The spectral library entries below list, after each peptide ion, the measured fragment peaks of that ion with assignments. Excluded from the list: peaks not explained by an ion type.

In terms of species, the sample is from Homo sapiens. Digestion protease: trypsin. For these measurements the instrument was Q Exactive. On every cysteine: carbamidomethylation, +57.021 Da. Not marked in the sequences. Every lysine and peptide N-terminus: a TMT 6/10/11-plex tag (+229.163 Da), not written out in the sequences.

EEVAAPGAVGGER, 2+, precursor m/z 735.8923
* 112.087	0.185 "imm. R-NH3"
* 155.081	0.154 "internal PG"
* 158.092	0.228 "y1-NH3"
* 175.119	0.726 "y1"
* 201.123	0.099 "internal EV-CO"
* 226.118	0.356 "internal APG"
* 229.118	0.160 "internal EV"
* 230.170	1.000 "whole tag"
* 325.186	0.207 "internal PGAV"
* 331.217	0.317 "a1"
* 359.212	0.434 "b1"
* 401.177	0.132 "y4-NH3"
* 460.260	0.268 "a2"
* 488.254	0.809 "b2"
* 500.244	0.090 "y5-NH3"
* 559.330	0.155 "a3"
* 587.322	0.446 "b3"
* 630.364	0.092 "a4"
* 645.332	0.104 "y7"
* 658.359	0.793 "b4"
* 701.403	0.135 "a5"
* 725.357	0.213 "y8-NH3"
* 729.396	0.623 "b5"
* 742.381	0.403 "y8"
* 813.416	0.192 "y9"
* 883.470	0.195 "b7"
* 884.458	0.325 "y10"
* 954.506	0.145 "b8"
* 983.525	0.299 "y11"
* 1112.562	0.296 "y12"
Conf.: 99%

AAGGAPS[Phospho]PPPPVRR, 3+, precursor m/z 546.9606
* 112.087	0.062 "imm. R-NH3"
* 157.108	0.026 "y1-H2O"
* 158.091	0.026 "y1-NH3"
* 175.119	0.272 "y1"
* 195.113	0.039 "internal PP"
* 230.170	0.394 "whole tag"
* 264.174	0.033 "y4²⁺"
* 273.212	0.073 "a1"
* 301.207	0.108 "b1"
* 312.700	0.118 "y5²⁺"
* 344.248	0.032 "a2"
* 353.229	0.041 "internal PVR"
* 361.226	0.108 "y6²⁺"
* 372.244	0.065 "b2"
* 409.752	0.062 "y7²⁺"
* 429.265	0.099 "b3"
* 450.281	0.136 "internal PPVR"
* 458.292	0.059 "a4"
* 486.286	0.581 "b4"
* 510.315	0.051 "y4-NH3"
* 514.300	0.084 "precursor-H3PO4³⁺"
* 527.341	0.096 "y4"
* 529.329	0.522 "a5"
* 557.324	1.000 "b5"
* 607.367	0.091 "y5-NH3"
* 624.393	0.243 "y5"
* 704.419	0.175 "y6-NH3"
* 721.445	0.245 "y6"
* 723.396	0.103 "b7-H3PO4"
Conf.: 99%